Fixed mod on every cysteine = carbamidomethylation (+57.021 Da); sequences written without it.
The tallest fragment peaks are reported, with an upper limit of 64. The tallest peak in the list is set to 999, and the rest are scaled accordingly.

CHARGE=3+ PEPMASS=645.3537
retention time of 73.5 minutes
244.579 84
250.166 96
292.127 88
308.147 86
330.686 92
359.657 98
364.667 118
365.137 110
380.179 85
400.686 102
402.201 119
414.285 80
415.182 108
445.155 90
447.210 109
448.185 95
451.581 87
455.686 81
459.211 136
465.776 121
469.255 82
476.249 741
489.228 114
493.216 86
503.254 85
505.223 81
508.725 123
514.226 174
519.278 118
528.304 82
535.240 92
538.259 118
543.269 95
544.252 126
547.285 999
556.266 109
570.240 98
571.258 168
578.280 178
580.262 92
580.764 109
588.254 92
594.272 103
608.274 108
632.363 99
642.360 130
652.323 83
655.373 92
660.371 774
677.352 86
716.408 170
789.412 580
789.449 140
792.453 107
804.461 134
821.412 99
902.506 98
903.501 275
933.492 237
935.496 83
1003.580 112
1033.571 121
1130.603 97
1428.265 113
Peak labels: 476.249 (y5), 547.285 (y6), 660.371 (y7), 330.686 (y7^2), 789.412 (y8), 902.506 (y9), 1130.603 (y11), 519.278 (b4), 632.363 (b5), 804.461 (b7), 933.492 (b8), 402.201 (y4-NH3), 459.211 (y5-NH3), 642.360 (y7-H2O)
Leading candidate: ILEYLTAEVLELAGNASK
Assignment confidence: confident, 99%
Also possible: -
Modified residues: none
Precursor mass error: -0.8 ppm
Intensity explained: 45%
Bond coverage: 9 of 17
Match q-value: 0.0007
Precursor neutral mass: 1933.039 Da
Cleavage: one end was not made by the enzyme
Residues the ladder does not order: I1-Y4, T6-A7, G14-K18

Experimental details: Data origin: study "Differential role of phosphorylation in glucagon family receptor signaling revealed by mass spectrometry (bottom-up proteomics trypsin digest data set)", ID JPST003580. Organism(s): Homo sapiens. Sample details: strain: FreeStyle 293-F; material: cells; treatment: biotinylated GCGR antagonist; dose: 1 µM; time: 10 min. The peptides come from proteins digested with trypsin.